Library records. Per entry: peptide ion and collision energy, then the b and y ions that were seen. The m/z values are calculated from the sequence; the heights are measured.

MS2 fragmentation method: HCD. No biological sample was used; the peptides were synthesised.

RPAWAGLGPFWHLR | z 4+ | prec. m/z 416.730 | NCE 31
• 175.119|26 = y1
• 213.135|1 = y3 2+
• 254.161|33 = b2
• 256.142|7 = b4 2+
• 285.826|4 = y6 3+
• 288.203|24 = y2
• 291.661|6 = b5 2+
• 306.174|4 = y4 2+
• 320.172|4 = b6 2+
• 325.198|59 = b3
• 379.708|10 = y5 2+
• 425.262|76 = y3
• 428.235|62 = y6 2+
• 456.746|100 = y7 2+
• 511.278|56 = b4
• 513.288|13 = y8 2+
• 541.798|17 = y9 2+
• 577.317|5 = y10 2+
• 582.315|12 = b5
• 611.341|83 = y4
• 639.336|49 = b6
• 758.410|49 = y5
• 855.462|23 = y6
• 912.484|38 = y7

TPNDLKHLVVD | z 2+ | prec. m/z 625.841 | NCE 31
• 199.108|11 = b2
• 233.113|26 = y2
• 313.151|2 = b3
• 332.182|4 = y3
• 403.711|3 = b7 2+
• 428.178|8 = b4
• 445.266|8 = y4
• 460.253|35 = b8 2+
• 509.788|100 = b9 2+
• 526.790|4 = y9 2+
• 541.262|6 = b5
• 559.322|44 = b10 2+
• 575.317|28 = y10 2+
• 582.325|5 = y5
• 669.357|5 = b6
• 710.420|5 = y6
• 806.416|2 = b7
• 823.504|3 = y7
• 919.500|13 = b8
• 938.531|5 = y8
• 1018.568|13 = b9
• 1052.573|7 = y9

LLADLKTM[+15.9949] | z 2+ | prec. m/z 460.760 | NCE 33
• 166.053|4 = y1
• 227.175|53 = b2
• 267.101|36 = y2
• 395.196|49 = y3
• 413.239|7 = b4
• 508.280|59 = y4
• 623.307|39 = y5
• 694.344|100 = y6
• 807.428|17 = y7

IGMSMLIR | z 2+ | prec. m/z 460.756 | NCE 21
• 171.113|28 = b2
• 175.119|6 = y1
• 288.203|6 = y2
• 302.153|7 = b3
• 375.704|21 = y6 2+
• 389.185|4 = b4
• 401.287|12 = y3
• 520.226|2 = b5
• 532.328|16 = y4
• 619.360|58 = y5
• 633.310|2 = b6
• 750.400|42 = y6
• 807.422|100 = y7

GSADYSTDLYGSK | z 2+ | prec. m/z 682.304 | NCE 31
• 145.061|22 = b2
• 147.113|9 = y1
• 216.098|5 = b3
• 234.145|8 = y2
• 291.166|36 = y3
• 331.125|28 = b4
• 454.230|35 = y4
• 494.188|7 = b5
• 517.245|2 = y9 2+
• 567.314|21 = y5
• 581.220|1 = b6
• 682.341|36 = y6
• 783.388|37 = y7
• 870.420|100 = y8
• 1033.484|44 = y9
• 1148.511|33 = y10
• 1219.548|8 = y11

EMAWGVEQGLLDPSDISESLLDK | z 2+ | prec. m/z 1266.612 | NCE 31
• 147.113|5 = y1
• 261.090|6 = b2
• 262.140|8 = y2
• 332.127|11 = b3
• 375.224|9 = y3
• 488.308|7 = y4
• 518.207|7 = b4
• 575.228|12 = b5
• 575.340|16 = y5
• 674.297|14 = b6
• 704.383|7 = y6
• 791.415|22 = y7
• 803.339|5 = b7
• 904.499|12 = y8
• 931.398|3 = b8
• 988.419|8 = b9
• 1019.526|7 = y9
• 1106.558|5 = y10
• 1203.610|100 = y11
• 1318.637|38 = y12
• 1431.721|25 = y13
• 1544.805|9 = y14
• 1601.827|19 = y15
• 1858.928|8 = y17

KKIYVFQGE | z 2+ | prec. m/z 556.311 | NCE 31
• 148.060|100 = y1
• 205.082|66 = y2
• 257.197|14 = b2
• 333.140|25 = y3
• 370.281|21 = b3
• 454.274|17 = b7 2+
• 480.209|21 = y4
• 482.784|8 = b8 2+
• 533.345|22 = b4
• 632.413|57 = b5
• 779.481|34 = b6
• 907.540|39 = b7
• 964.561|12 = b8

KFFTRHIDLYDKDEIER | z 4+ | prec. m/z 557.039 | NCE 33
• 175.119|76 = y1
• 276.171|11 = b2
• 304.162|32 = y2
• 395.209|38 = y6 2+
• 409.227|5 = b6 2+
• 417.246|57 = y3
• 452.722|19 = y7 2+
• 465.769|8 = b7 2+
• 515.923|3 = y12 3+
• 523.283|32 = b8 2+
• 524.287|8 = b4
• 534.254|22 = y8 2+
• 546.288|70 = y4
• 560.623|5 = b13 3+
• 579.825|19 = b9 2+
• 590.796|30 = y9 2+
• 601.639|8 = y14 3+
• 648.309|14 = y10 2+
• 650.662|51 = y15 3+
• 661.315|100 = y5
• 699.685|81 = y16 3+
• 704.851|5 = y11 2+
• 718.870|19 = b11 2+
• 773.381|5 = y12 2+
• 789.410|22 = y6
• 901.955|5 = y14 2+
• 904.437|24 = y7
• 1067.500|8 = y8

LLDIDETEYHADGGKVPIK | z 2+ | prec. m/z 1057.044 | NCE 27
• 147.113|7 = y1
• 260.197|4 = y2
• 342.202|18 = b3
• 357.250|100 = y3
• 456.318|13 = y4
• 570.313|8 = b5
• 698.456|24 = y7
• 707.870|3 = y13 2+
• 772.391|10 = y14 2+
• 813.483|6 = y8
• 829.905|9 = y15 2+
• 878.923|6 = b16 2+
• 884.520|13 = y9
• 886.447|16 = y16 2+
• 927.449|9 = b17 2+
• 929.446|6 = b8
• 943.960|16 = y17 2+
• 983.991|12 = b18 2+
• 1000.502|6 = y18 2+
• 1021.579|23 = y10
• 1092.510|5 = b9
• 1184.642|14 = y11
• 1229.568|11 = b10
• 1300.606|5 = b11
• 1313.685|9 = y12
• 1414.733|10 = y13
• 1415.633|17 = b12
• 1529.675|4 = b14
• 1543.775|5 = y14
• 1657.770|11 = b15
• 1658.802|14 = y15
• 1756.839|16 = b16

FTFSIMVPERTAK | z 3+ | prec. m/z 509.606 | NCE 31
• 147.113|5 = y1
• 249.123|22 = b2
• 351.201|18 = y6 2+
• 400.735|5 = y7 2+
• 466.255|9 = y8 2+
• 475.299|4 = y4
• 522.797|10 = y9 2+
• 566.313|18 = y10 2+
• 604.341|2 = y5
• 639.847|27 = y11 2+
• 690.371|14 = y12 2+
• 701.394|100 = y6
• 800.462|25 = y7
• 931.503|29 = y8
• 1044.587|5 = y9
• 1131.619|7 = y10

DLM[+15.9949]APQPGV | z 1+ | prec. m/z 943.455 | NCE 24
• 272.160|24 = y3
• 376.154|16 = b3
• 447.191|51 = b4
• 497.272|100 = y5
• 544.244|6 = b5
• 568.309|25 = y6
• 672.302|79 = b6
• 715.344|9 = y7
• 769.355|4 = b7
• 826.376|8 = b8